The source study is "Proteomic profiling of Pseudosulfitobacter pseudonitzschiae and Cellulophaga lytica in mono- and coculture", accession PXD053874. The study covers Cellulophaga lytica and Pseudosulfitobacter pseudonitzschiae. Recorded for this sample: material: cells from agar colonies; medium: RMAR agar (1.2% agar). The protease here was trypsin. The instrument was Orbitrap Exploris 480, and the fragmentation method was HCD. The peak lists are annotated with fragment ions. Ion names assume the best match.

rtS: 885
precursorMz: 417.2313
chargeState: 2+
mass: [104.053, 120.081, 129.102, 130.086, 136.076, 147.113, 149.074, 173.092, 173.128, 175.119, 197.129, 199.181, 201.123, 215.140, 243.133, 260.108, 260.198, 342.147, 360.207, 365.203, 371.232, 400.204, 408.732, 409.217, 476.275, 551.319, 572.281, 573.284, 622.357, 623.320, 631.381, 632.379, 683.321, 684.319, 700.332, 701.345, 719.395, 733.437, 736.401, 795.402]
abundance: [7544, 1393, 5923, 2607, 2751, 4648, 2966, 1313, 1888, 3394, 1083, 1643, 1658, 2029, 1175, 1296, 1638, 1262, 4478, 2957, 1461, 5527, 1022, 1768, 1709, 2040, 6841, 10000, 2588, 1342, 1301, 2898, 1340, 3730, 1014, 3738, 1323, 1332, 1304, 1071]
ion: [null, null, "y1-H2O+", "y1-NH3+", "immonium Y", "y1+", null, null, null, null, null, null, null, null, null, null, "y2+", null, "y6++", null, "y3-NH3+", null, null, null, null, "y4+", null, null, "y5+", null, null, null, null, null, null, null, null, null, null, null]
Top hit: NPAYQLK
Confidence: 0.99
Chemical formula: C38H60N10O11 | Theoretical neutral mass: 832.4443 Da | Matched intensity: 26% | Cleavages seen: 5 of 6 | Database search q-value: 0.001 | Protein: Export-related chaperone CsaA (Celly_0133, F0RG08) | Protein positions: 31-37 | Species: Cellulophaga lytica | Precursor neutral mass: 832.448 Da | Order not fixed by the main ion series: Y4-Q5